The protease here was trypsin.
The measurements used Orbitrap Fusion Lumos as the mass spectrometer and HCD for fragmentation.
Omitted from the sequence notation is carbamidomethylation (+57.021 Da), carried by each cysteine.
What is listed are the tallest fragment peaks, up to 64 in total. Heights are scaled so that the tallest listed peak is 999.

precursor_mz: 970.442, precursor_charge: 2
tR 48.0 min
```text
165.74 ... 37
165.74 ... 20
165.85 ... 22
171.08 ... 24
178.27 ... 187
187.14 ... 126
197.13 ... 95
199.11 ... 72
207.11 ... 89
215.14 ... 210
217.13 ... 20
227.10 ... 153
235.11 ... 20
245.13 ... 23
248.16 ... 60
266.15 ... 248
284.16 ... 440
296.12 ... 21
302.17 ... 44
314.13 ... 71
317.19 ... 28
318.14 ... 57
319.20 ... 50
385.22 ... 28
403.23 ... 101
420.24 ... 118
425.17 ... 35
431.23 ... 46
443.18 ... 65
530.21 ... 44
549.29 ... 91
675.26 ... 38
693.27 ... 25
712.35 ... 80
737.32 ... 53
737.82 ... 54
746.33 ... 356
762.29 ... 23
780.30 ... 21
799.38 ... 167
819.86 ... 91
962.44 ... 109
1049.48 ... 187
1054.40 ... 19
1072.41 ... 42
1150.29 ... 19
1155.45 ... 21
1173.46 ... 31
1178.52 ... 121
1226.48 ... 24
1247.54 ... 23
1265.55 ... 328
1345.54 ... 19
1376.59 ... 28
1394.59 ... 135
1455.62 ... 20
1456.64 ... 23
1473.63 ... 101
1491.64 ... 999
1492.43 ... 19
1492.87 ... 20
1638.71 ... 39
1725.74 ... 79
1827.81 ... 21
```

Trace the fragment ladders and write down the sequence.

The precursor, m/z 970.442 with charge state 2+, has neutral mass 1938.869 Da.

For the y series, read from the C-terminus and start from water plus a proton (19.018):
y2 248.16: +229.14 = a mass that would fit K + T
y3 319.20: +71.04 = A
y4 420.24: +101.04 = T
y5 549.29: +129.05 = E
y6 712.35: +163.06 = Y
y7 799.38: +87.03 = S
y8 962.44: +163.06 = Y
y9 1049.48: +87.04 = S
y10 1178.52: +129.04 = E
y11 1265.55: +87.03 = S
y12 1394.59: +129.04 = E
y13 1491.64: +97.05 = P
y14 1638.71: +147.07 = F
y15 1725.74: +87.03 = S
Delta (MH+ - last y): 214.14 = a mass that would fit L/I + T

We read the b series from the N-terminus, starting from a proton (1.007):
b2 215.14: +214.13 = a mass that would fit L/I + T
b3 302.17: +87.03 = S

Together the steps give (214.13 Da)SFPESESYSYETA(229.14 Da), with each open stretch written as its mass.

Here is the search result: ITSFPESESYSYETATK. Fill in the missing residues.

The gap of 214.13 is IT, calculated 214.132.
The gap of 229.14 is TK, calculated 229.143.
Total: 1938.873 Da calculated, 1938.869 Da from the precursor.

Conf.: 0.99
What each peak is: a2 187.14, b2-H2O 197.13, int(PE-CO) 199.11, int(SF-CO) 207.11, b2 215.14, int(FP-CO) 217.13, int(PE) 227.10, int(SF) 235.11, int(FP) 245.13, y2 248.16, b3-H2O 284.16, int(PES-H2O) 296.12, b3 302.17, int(PES) 314.13, y3 319.20, y4 420.24, b4-H2O 431.23, int(PESE) 443.18, int(PESES) 530.21, y5 549.29, int(PESESY) 693.27, y6 712.35, y13-H2O++ 737.32, y13-H2O++ iso1 737.82, y13++ 746.33, y7 799.38, y14++ 819.86, y8 962.44, y9 1049.48, y10 1178.52, y11-H2O 1247.54, y11 1265.55, y12-H2O 1376.59, y12 1394.59, y13-H2O 1473.63, y13 1491.64, y14 1638.71, y15 1725.74